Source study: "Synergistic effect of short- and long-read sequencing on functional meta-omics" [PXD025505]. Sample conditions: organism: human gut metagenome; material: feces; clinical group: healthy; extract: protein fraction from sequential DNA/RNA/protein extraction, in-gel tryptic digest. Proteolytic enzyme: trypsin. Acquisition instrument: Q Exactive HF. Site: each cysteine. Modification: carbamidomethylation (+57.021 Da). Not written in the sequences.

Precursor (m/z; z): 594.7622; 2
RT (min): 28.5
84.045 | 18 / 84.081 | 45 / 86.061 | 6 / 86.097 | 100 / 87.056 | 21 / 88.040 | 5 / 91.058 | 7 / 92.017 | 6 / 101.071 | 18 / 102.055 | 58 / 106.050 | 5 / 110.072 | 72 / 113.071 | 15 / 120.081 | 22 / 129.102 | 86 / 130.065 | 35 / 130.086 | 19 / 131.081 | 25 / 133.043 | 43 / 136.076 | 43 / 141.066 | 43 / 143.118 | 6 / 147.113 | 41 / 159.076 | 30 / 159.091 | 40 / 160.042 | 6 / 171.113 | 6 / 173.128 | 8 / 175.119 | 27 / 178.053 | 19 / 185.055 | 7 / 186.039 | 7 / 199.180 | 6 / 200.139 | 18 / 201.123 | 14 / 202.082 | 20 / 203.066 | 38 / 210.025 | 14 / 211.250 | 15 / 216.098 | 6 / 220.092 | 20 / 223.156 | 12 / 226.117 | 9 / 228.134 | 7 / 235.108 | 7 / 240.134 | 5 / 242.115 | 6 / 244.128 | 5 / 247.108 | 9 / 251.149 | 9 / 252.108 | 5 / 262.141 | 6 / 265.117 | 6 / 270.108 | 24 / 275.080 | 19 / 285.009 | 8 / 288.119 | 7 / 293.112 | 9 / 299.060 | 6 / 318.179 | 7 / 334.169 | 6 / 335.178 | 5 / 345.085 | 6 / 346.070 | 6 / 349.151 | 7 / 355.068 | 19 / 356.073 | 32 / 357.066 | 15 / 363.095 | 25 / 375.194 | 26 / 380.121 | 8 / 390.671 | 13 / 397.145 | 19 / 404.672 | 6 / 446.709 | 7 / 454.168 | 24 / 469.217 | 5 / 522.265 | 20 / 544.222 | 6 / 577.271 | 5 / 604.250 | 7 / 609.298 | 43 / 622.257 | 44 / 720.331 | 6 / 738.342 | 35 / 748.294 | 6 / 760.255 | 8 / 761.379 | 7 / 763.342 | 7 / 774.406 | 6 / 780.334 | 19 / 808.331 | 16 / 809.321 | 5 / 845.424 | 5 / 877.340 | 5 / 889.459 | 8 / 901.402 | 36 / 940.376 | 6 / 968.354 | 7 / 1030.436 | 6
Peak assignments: y1 +K 147.113 | y3 +GN 318.179 | y4 +G 375.194 | y5 +F 522.265 | y6 +S 609.298 | y7 +E 738.342 | y8 +Y 901.402 | y9 +E 1030.436 | b2 +GT 159.076 | b3 +E 288.119 | y1-H2O 129.102 | y1-NH3 130.086 | y2-NH3 244.128 | y7-H2O 720.331 | b2-H2O 141.066 | b3-H2O 270.108 | a2 131.081 | internal SFGG 349.151 | immonium E-H2O 84.045 | immonium K-NH3 84.081 | immonium N 87.056 | immonium E 102.055 | immonium F 120.081 | immonium Y 136.076
Peptide: GTEYESFGGNK [0.99]
Modifications: none
Theoretical neutral mass: 1187.5095 Da
Mass error: +0.3 ppm
Explained intensity: 39%
Measured neutral mass: 1187.510 Da
Order taken from the database: G1-T2, G9-N10